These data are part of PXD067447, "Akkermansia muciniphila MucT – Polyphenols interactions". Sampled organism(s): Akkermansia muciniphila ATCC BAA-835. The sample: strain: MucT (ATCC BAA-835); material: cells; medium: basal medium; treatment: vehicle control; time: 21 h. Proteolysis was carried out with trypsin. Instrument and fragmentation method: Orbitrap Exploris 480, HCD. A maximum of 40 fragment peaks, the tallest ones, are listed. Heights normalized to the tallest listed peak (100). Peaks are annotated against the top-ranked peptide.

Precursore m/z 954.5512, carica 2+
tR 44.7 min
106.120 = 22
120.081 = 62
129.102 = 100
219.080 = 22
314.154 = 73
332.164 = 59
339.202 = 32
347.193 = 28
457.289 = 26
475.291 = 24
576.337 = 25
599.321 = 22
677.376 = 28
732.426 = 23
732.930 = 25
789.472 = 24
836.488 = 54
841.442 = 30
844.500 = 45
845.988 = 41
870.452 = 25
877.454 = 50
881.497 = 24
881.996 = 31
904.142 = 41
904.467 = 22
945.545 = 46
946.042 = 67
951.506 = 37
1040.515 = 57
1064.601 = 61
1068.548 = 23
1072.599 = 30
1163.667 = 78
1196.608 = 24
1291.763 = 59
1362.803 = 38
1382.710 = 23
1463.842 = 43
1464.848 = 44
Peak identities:
* 120.081 = imm(F)
* 129.102 = y1-H2O
* 219.080 = b2
* 314.154 = b3-H2O
* 332.164 = b3
* 347.193 = y3
* 475.291 = y4
* 576.337 = y5
* 599.321 = b6-H2O
* 732.426 = y13^2
* 732.930 = y13^2+i
* 836.488 = y7
* 844.500 = b8
* 845.988 = b15^2
* 881.497 = b16^2
* 881.996 = b16^2+i
* 945.545 = precursor-H2O^2
* 946.042 = precursor-NH3^2
* 951.506 = y8
* 1064.601 = y9
* 1072.599 = b10
* 1163.667 = y10
* 1291.763 = y11
* 1362.803 = y12
* 1463.842 = y13
* 1464.848 = y13+i
Candidates, best first: {"MSLLTAKVLDFLTKEAK": "very strong"}
Modified residues: none
Calculated mass: 1907.0802 Da
Error: +4.0 ppm
Cleavages seen: 14 of 16
From protein: Trigger factor (tig, B2UQZ3)
Protein's organism: Akkermansia muciniphila
Neutral mass: 1907.088 Da